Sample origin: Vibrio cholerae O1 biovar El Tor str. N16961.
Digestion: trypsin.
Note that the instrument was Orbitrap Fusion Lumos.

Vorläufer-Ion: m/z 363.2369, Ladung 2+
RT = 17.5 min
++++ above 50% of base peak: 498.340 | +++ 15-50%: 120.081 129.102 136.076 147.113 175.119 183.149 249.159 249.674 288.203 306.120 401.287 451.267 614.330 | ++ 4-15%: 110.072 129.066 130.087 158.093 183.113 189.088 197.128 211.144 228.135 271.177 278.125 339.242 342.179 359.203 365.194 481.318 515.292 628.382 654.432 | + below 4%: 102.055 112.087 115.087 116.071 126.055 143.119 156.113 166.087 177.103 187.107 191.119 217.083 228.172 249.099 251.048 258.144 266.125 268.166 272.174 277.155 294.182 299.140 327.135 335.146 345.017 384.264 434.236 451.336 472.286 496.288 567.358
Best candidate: AGVPLLR (99%)
PTMs: none
Molecular formula: C33H60N10O8
Precursor mass error: -0.4 ppm
Explained intensity: 39%
Backbone bonds with an ion: 6 of 6
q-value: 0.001
Protein match: MSHA biogenesis protein MshG (VC_0406, Q9KUV6)
Species: Vibrio cholerae
Ion assignments:
175.119 → y1
288.203 → y2
401.287 → y3
498.340 → y4
249.674 → y4 2+
654.432 → y6
129.066 → b2
228.135 → b3
158.093 → y1-NH3
271.177 → y2-NH3
384.264 → y3-NH3
481.318 → y4-NH3
112.087 → R-NH3 immonium